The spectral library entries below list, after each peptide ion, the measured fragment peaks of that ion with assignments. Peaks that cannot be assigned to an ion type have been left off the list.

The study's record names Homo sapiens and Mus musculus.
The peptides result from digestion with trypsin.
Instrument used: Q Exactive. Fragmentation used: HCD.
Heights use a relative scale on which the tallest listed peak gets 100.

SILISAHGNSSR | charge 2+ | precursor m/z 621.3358
110.072 13 [immonium H], 173.129 84 [a2], 201.123 92 [b2], 314.208 72 [b3], 464.734 18 [y9^2],
520.251 23 [y5], 521.273 20 [y10^2], 657.302 13 [y6], 728.344 14 [y7], 815.375 100 [y8],
928.459 24 [y9], 1041.544 13 [y10]
Estimated probability: 99%

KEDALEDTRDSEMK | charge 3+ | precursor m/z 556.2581
101.108 5 [a1], 104.053 13 [immonium M], 129.102 100 [y1-H2O], 130.086 27 [y1-NH3], 147.113 54 [y1],
240.134 14 [b2-H2O], 260.143 5 [y2-H2O], 278.153 57 [y2], 373.175 4 [b3], 433.705 76 [y7^2],
494.230 6 [y4], 550.584 20 [prec-NH3^3], 647.793 10 [y11^2], 686.798 4 [b12-NH3^2], 695.308 16 [b12^2],
705.314 20 [y12^2], 769.839 21 [y13^2], 784.334 4 [b7-NH3], 801.361 17 [b7]
Estimated probability: 99%